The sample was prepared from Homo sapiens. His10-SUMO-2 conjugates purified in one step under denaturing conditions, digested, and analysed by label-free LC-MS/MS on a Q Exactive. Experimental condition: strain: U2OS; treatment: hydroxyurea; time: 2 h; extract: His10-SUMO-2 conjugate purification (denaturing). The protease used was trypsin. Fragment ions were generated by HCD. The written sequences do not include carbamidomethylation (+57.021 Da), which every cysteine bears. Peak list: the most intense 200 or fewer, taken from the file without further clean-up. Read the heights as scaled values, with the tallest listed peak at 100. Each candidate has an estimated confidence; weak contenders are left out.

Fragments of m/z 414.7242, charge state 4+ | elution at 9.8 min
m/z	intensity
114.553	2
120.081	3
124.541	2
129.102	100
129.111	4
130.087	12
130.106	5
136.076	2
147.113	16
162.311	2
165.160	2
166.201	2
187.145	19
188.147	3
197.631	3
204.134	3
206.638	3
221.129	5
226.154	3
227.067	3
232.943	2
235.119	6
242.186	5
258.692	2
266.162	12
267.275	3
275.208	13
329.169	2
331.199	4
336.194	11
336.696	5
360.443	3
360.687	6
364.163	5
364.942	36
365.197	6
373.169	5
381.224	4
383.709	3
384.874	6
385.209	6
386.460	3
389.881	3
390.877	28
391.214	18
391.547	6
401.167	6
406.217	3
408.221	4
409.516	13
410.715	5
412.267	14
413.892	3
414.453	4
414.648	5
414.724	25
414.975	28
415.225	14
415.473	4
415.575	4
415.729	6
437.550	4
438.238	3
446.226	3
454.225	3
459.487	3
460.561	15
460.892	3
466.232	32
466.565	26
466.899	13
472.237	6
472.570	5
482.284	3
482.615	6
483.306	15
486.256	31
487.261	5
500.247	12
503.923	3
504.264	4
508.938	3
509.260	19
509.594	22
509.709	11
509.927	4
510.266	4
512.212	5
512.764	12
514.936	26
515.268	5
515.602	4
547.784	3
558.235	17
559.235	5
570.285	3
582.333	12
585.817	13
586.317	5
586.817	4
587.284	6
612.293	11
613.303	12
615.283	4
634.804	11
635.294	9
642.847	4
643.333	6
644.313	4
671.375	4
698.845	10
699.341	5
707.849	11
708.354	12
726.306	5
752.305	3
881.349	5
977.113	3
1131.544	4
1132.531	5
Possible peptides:
- LKEDERVDSTAHKK - near certain, 99%
Modified residues: none
Molecular formula: C69H118N22O25
Theoretical neutral mass: 1654.8638 Da
Precursor mass error: +2.3 ppm
Bonds covered: 9 of 13
Peak assignments: 147.113 (y(1)) | 275.208 (y(2)) | 412.267 (y(3)) | 206.638 (y(3)^2) | 483.306 (y(4)) | 671.375 (y(6)) | 336.194 (y(6)^2) | 585.817 (y(10)^2) | 390.877 (y(10)^3) | 643.333 (y(11)^2) | 707.849 (y(12)^2) | 472.237 (y(12)^3) | 514.936 (y(13)^3) | 242.186 (b(2)) | 486.256 (b(4)) | 329.169 (b(8)^3) | 587.284 (b(10)^2) | 503.923 (b(13)^3) | 129.102 (y(1)-H2O) | 130.087 (y(1)-NH3) | 634.804 (y(11)-NH3^2) | 698.845 (y(12)-H2O^2) | 235.119 (b(4)-NH3^2) | 414.724 (precursor^4) | 373.169 (internal-KED) | 500.247 (internal-DERV) | 130.106 (y(1)-H2O iso1) | 336.696 (y(6)^2 iso1) | 391.214 (y(10)^3 iso1) | 391.547 (y(10)^3 iso2) | 414.975 (precursor^4 iso1) | 415.225 (precursor^4 iso2) | 415.473 (precursor^4 iso3) | 472.570 (y(12)^3 iso1) | 487.261 (b(4) iso1) | 515.268 (y(13)^3 iso1) | 515.602 (y(13)^3 iso2) | 586.317 (y(10)^2 iso1) | 586.817 (y(10)^2 iso2) | 699.341 (y(12)-H2O^2 iso1) | 708.354 (y(12)^2 iso1)